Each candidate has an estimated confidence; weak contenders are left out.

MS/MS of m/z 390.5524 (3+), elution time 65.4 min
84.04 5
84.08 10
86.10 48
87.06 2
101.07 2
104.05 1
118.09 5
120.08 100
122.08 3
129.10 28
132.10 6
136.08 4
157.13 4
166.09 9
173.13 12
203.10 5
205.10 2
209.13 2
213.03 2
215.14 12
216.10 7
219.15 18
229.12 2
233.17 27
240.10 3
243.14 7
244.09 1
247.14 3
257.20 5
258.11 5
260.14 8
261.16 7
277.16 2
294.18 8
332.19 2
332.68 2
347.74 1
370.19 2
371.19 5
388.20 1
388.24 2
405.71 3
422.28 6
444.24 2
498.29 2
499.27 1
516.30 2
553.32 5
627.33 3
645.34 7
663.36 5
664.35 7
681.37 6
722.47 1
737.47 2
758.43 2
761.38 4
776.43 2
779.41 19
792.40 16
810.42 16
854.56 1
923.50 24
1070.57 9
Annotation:
166.09  y(1)
294.18  y(2)
422.28  y(3)
553.32  y(4)
681.37  y(5)
810.42  y(6)
405.71  y(6)(2+)
923.50  y(7)
1070.57  y(8)
247.14  b(2)
277.16  y(2)-17
664.35  y(5)-17
332.68  y(5)-17(2+)
219.15  a(2)
215.14  int LE-28
233.17  int FL-28
240.10  int EQ-18
243.14  int LE
257.20  int KK
258.11  int EQ
260.14  int MK
261.16  int FL
371.19  int LEQ
388.24  int MKK
516.30  int QMKK
84.04  Imm-E-18
84.08  Imm-K-17
86.10  Imm-L/I
101.07  Imm-Q
104.05  Imm-M
120.08  Imm-F
Possible sequences:
* VFLEQMKKF (confidence 0.99)
Molecular formula: C56H88N12O13S
Theoretical neutral mass: 1168.6315 Da
Mass error: +3.3 ppm
Share of listed intensity explained: 70%
Cleavages seen: 8 of 8
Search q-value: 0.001
Species: Homo sapiens
Precursor neutral mass: 1168.635 Da

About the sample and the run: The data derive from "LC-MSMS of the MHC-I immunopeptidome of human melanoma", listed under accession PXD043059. organism=Homo sapiens. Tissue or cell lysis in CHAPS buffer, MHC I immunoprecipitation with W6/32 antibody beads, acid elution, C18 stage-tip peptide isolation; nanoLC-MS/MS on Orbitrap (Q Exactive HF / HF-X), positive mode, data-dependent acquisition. Sample details: extract: MHC class I immunoprecipitated peptides. Enzyme field: none; sample not digested.